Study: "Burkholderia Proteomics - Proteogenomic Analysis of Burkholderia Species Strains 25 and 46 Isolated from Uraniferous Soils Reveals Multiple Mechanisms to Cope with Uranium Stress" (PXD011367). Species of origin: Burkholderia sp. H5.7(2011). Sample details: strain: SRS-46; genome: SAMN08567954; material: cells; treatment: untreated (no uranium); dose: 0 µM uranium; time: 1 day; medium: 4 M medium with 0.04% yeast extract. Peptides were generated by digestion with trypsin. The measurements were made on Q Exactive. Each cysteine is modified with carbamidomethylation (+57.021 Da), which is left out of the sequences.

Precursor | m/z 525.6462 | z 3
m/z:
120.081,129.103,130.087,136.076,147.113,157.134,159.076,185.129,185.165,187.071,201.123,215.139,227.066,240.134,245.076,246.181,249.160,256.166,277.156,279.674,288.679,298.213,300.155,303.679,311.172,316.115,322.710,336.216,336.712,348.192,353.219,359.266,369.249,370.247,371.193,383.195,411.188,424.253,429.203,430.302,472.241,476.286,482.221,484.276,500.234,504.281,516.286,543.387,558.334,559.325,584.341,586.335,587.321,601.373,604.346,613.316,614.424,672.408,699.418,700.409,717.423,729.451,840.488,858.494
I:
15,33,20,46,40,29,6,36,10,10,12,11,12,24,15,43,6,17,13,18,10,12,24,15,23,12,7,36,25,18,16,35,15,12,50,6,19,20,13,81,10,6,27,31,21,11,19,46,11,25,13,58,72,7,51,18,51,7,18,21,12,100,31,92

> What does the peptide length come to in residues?
It has 14 residues.

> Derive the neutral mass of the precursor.
1573.917 Da, the result of (m/z minus 1.00728) times 3.

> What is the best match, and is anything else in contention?
QKLYAIEDALALVK
Probability: 99%
Close rivals: nothing close

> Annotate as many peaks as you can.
{"y1": 147.11, "y2": 246.18, "y3": 359.27, "y4": 430.30, "y5": 543.39, "y6": 614.42, "y7": 729.45, "y8": 858.49, "b3": 370.25, "b5": 604.35, "b6": 717.42, "y1-H2O": 129.10, "y1-NH3": 130.09, "y8-H2O": 840.49, "b2-NH3": 240.13, "b2-H2O++": 120.08, "b3-NH3": 353.22, "b4-NH3": 516.29, "b5-H2O": 586.34, "b5-NH3": 587.32, "b6-H2O": 699.42, "b6-NH3": 700.41, "AI-CO internal": 157.13, "DA-CO internal": 159.08, "AI internal": 185.13, "DA internal": 187.07, "ED-H2O internal": 227.07, "ED internal": 245.08, "LY-CO internal": 249.16, "ALA internal": 256.17, "LY internal": 277.16, "LAL internal": 298.21, "DAL internal": 300.16, "EDA internal": 316.12, "LYA internal": 348.19, "ALAL internal": 369.25, "DALA internal": 371.19, "KLYA internal": 476.29, "imm Y": 136.08}

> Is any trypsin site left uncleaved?
1, located after K2.